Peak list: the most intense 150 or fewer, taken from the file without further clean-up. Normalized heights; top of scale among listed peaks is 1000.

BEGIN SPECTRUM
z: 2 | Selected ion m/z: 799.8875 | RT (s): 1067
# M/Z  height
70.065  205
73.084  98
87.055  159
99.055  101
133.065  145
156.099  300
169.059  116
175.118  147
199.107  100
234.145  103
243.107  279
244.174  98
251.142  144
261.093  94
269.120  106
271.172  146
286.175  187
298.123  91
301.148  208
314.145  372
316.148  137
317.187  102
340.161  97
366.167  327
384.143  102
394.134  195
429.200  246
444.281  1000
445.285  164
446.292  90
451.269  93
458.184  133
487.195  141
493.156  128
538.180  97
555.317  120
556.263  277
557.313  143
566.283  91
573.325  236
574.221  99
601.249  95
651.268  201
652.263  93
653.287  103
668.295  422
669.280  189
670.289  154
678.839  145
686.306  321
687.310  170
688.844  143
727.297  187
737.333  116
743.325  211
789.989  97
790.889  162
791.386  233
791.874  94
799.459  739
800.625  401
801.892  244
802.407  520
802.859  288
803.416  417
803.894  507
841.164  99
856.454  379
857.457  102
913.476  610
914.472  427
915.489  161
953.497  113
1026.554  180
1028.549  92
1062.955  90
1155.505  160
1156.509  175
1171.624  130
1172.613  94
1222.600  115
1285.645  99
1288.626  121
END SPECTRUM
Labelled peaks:
70.065,P immonium
87.055,N immonium
234.145,y2
243.107,b3
314.145,b4
444.281,y4
445.285,y4 iso1
446.292,y4 iso2
555.317,y5-H2O
573.325,y5
668.295,b8-H2O
669.280,b8-NH3
670.289,b8-NH3 iso1
678.839,y13++
686.306,b8
687.310,b8 iso1
743.325,b9
790.889,p-H2O++
791.386,p-NH3++
856.454,y7
857.457,y7 iso1
913.476,y8
914.472,y8 iso1
1026.554,y9
1155.505,b12
1156.509,b12 iso1
1285.645,y12
Peptide matches:
* AGNADGSIGPWEPLSK 0.99
PTMs: none
Monoisotopic mass: 1597.7736 Da
Precursor error: -8.2 ppm
Backbone bonds with an ion: 8 of 15
Protein match: DUF1329 domain-containing protein (PP_0766, Q88PT2)
Protein positions: 46-61
Precursor neutral mass: 1597.760 Da

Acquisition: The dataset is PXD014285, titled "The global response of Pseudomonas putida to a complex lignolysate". The sample is from Pseudomonas putida KT2440. Recorded for this sample: strain: KT2440; material: cell pellet; time: 10 hours. The protein sample was treated with trypsin for digestion. Instrument for these spectra: 6550 iFunnel Q-TOF LC/MS.